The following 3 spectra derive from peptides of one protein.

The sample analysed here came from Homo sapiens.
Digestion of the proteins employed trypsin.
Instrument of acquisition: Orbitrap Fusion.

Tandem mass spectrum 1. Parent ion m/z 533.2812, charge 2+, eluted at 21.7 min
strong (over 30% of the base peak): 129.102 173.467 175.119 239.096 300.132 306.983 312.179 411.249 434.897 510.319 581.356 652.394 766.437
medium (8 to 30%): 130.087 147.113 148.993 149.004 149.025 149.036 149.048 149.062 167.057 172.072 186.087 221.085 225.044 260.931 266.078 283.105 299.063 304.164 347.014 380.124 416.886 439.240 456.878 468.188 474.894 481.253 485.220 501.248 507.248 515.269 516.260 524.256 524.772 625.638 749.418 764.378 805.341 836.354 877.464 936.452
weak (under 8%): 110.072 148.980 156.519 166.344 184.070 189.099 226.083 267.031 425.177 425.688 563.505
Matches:
1. NGQNAAVVHR (prob. 99%)
Assigned peaks: H immonium = 110.072 | b2 = 172.072 | y1 = 175.119 | internal GQ = 186.087 | b3-NH3 = 283.105 | b3 = 300.132 | y2 = 312.179 | y3 = 411.249 | y8-NH3++ = 439.240 | b5-NH3 = 468.188 | y4 = 510.319 | precursor-NH3++ = 524.772 | y5 = 581.356 | y6 = 652.394 | y7 = 766.437 | y8-NH3 = 877.464

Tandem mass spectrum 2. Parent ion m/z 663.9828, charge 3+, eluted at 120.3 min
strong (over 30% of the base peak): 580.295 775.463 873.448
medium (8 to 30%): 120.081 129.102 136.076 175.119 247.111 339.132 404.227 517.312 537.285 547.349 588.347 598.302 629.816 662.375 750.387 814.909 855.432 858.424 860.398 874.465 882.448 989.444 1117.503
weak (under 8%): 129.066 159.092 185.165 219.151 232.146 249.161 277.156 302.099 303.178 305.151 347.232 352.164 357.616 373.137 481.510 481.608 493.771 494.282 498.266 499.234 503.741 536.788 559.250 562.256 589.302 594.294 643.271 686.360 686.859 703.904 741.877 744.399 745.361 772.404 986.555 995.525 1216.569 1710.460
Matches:
1. C(cm)LSEQIADAYSSFRSVR (prob. 99%)
Assigned peaks: F immonium = 120.081 | Y immonium = 136.076 | y1 = 175.119 | a2 = 247.111 | y4 = 517.312 | y9++ = 536.788 | y9++ isotope = 537.285 | y10++ = 594.294 | y11++ = 629.816 | y12++ = 686.360 | y12++ isotope = 686.859 | y13-NH3++ = 741.877 | y13++ = 750.387 | y14++ = 814.909 | y15++ = 858.424 | b9 = 989.444

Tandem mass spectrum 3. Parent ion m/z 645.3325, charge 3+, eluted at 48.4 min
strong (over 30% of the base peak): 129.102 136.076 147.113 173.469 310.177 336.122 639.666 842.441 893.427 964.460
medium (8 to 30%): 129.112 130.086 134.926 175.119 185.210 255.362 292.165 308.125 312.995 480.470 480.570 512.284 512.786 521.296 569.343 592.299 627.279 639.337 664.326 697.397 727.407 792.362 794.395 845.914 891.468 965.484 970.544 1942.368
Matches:
1. AIRIDGTDKATQDSDTVK (prob. 99%)
Assigned peaks: y1-H2O = 129.102 | y1-NH3 = 130.086 | y1 = 147.113 | b10-H2O++ = 512.284 | b10-NH3++ = 512.786 | b10++ = 521.296 | b5 = 569.343 | precursor-H2O+++ = 639.337 | precursor-NH3+++ = 639.666 | y6 = 664.326 | b7 = 727.407 | y7 = 792.362 | b15++ = 794.395 | b8 = 842.441 | y8 = 893.427 | y9 = 964.460 | b9 = 970.544

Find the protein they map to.
Torsin-1A-interacting protein 1 (TOR1AIP1, Q5JTV8).

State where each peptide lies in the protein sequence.
CLSEQIADAYSSFRSVR (424-440), AIRIDGTDKATQDSDTVK (441-458), NGQNAAVVHR (471-480).

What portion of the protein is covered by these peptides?
45 of the 583 residues, or 8%.